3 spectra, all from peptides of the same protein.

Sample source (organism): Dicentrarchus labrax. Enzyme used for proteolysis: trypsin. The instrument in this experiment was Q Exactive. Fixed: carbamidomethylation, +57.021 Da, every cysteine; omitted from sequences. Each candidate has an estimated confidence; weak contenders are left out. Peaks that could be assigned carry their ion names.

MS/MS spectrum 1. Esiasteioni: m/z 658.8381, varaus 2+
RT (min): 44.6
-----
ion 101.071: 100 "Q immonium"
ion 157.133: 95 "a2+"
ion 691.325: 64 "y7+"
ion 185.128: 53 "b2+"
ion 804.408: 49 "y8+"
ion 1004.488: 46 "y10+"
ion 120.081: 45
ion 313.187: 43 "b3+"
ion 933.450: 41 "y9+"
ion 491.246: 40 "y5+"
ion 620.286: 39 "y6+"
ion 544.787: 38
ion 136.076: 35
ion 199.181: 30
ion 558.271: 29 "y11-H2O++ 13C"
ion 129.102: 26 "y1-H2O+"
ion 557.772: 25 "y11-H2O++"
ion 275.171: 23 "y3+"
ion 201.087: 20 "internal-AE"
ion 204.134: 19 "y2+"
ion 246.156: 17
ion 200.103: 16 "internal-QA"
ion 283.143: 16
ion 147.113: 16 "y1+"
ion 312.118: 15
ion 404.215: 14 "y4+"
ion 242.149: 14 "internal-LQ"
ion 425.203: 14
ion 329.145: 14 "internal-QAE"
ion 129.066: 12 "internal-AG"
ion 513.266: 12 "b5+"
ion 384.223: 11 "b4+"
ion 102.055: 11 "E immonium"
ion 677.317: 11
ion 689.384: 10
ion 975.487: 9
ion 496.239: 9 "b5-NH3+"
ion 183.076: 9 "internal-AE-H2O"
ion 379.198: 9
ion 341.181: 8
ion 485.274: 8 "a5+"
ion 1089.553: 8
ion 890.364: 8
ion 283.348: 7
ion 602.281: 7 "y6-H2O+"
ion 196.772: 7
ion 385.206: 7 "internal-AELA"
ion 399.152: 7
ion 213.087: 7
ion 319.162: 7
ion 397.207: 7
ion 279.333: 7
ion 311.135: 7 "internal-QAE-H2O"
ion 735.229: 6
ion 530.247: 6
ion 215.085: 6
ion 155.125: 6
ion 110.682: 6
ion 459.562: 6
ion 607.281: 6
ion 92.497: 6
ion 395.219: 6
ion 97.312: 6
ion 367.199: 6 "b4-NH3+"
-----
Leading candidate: ALQAELAESEAGK
Assignment confidence: almost certain

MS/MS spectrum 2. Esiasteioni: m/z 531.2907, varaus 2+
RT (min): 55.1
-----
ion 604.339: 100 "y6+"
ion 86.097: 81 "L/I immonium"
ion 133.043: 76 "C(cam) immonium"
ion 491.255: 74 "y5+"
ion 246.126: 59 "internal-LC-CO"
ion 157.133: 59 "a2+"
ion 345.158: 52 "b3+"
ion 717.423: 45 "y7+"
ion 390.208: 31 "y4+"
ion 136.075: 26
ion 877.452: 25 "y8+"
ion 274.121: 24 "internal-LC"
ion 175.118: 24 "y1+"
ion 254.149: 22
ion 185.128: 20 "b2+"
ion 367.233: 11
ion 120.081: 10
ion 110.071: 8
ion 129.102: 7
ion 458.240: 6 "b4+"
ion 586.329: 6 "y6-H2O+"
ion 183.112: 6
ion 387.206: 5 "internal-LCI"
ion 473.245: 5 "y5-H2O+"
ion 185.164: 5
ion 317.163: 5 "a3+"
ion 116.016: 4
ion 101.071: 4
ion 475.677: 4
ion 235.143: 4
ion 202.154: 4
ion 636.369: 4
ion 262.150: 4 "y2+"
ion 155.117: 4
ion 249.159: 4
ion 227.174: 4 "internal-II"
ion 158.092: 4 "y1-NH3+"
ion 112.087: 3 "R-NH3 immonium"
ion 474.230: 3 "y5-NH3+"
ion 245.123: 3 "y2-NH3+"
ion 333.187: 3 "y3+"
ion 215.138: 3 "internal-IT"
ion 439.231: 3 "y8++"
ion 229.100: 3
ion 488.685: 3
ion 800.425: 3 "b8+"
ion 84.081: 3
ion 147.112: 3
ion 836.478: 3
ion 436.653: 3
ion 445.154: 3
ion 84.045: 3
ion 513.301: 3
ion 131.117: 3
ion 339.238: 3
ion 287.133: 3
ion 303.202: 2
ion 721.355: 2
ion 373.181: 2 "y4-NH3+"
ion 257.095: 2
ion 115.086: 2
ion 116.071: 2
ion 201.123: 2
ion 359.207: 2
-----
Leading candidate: ALCIITGASR
Assignment confidence: almost certain

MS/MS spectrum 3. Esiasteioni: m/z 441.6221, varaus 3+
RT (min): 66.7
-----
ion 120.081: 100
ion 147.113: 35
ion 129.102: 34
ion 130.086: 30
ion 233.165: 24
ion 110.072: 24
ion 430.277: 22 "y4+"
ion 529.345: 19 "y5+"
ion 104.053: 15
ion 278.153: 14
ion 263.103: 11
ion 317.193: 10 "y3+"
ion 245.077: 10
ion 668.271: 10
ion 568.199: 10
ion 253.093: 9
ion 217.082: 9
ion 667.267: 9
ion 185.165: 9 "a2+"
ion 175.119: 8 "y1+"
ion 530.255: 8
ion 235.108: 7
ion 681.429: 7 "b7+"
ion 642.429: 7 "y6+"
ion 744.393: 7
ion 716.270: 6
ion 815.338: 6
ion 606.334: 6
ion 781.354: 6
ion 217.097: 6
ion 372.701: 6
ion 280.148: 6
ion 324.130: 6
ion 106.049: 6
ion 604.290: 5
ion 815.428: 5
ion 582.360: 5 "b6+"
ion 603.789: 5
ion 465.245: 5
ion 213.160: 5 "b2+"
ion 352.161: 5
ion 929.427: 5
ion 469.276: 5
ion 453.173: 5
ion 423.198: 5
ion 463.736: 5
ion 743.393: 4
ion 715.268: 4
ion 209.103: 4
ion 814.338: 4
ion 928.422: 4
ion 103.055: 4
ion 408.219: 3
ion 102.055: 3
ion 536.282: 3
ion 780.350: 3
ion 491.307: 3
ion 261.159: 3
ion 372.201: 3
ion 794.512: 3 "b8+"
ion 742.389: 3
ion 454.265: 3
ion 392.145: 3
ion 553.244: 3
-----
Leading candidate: LVKPGSVLVLAAR
Assignment confidence: almost certain

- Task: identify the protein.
  Sepiapterin reductase (A0A8C4FCE9).

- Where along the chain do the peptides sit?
  ALCIITGASR (50-59), LVKPGSVLVLAAR (72-84), ALQAELAESEAGK (91-103).

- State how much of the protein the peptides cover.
  36/305 residues (12%).